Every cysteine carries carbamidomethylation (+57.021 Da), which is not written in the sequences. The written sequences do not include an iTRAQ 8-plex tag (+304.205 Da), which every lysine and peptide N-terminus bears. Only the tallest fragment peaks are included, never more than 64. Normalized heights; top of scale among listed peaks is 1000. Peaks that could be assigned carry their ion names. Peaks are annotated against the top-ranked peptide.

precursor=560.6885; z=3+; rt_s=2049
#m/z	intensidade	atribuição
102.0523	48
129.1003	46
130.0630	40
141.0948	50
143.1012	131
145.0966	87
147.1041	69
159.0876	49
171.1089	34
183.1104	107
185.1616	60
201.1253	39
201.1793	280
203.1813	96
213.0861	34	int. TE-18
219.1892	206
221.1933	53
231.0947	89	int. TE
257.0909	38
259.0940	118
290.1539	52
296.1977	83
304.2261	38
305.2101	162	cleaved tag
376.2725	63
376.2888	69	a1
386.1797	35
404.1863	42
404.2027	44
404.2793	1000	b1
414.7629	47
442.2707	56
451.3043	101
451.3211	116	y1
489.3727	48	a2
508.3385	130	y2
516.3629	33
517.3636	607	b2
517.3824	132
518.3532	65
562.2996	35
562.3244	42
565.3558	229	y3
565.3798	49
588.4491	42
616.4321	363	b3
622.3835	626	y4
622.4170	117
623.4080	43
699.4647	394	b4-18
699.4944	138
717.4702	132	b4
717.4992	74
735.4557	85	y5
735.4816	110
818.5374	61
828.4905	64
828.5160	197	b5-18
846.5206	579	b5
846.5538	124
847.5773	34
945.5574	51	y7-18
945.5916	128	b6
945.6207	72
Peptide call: VIVTEVLGGGK 99%
Modified residues: only the fixed ones
Elemental formula: C62[13C]14H134N18[15N]2O21
Calculated monoisotopic mass: 1679.0443 Da
Intensity explained: 60%
Order not fixed by the main ion series: none

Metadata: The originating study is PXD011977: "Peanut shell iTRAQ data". Species sampled: Arachis hypogaea. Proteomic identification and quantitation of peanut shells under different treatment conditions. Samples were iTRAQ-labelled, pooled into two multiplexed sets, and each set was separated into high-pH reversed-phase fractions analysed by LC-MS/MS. Conditions of this sample: run type: fraction series; material: shell; extract: high-pH reversed-phase peptide fraction; itraq channels: mixed treatment conditions. The digesting enzyme was trypsin. The data come from TripleTOF 5600.